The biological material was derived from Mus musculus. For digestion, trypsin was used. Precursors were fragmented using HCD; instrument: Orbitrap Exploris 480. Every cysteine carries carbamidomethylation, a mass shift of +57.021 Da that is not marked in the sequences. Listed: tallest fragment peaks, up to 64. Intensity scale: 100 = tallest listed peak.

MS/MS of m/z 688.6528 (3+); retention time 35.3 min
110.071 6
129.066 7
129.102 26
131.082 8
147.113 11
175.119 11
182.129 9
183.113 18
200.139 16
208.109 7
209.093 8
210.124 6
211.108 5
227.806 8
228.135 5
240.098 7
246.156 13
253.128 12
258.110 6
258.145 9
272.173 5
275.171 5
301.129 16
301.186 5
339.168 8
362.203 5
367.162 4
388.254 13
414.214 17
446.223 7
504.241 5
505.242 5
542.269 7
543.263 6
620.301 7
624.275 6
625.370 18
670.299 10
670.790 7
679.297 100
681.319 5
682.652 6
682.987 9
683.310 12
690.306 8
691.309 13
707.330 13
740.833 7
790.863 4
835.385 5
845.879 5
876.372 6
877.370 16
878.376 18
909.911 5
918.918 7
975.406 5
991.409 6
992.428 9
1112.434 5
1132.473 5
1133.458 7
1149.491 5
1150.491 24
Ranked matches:
- QVEQVDSKGEEQSSGNSQK, almost certain
Mods: none | Monoisotopic mass: 2062.9403 Da | Bond coverage: 10 of 18 | Species: Mus musculus | Neutral mass: 2062.937 Da | Order not fixed by the main ion series: Q1-V2, E3-V5, S7-K8, G9-E11, S14-N16
What each peak is:
147.11: y1
275.17: y2
362.20: y3
620.30: y6
707.33: y7
835.39: y8
1150.49: y11
683.31: y13++
740.83: y14++
918.92: y17++
228.14: b2
129.10: y1-H2O
258.15: y2-NH3
690.31: y7-NH3
1132.47: y11-H2O
1133.46: y11-NH3
845.88: y16-NH3++
909.91: y17-H2O++
210.12: b2-H2O
211.11: b2-NH3
339.17: b3-H2O
681.32: b6-H2O
200.14: a2
682.65: prec-H2O+++
682.99: prec-NH3+++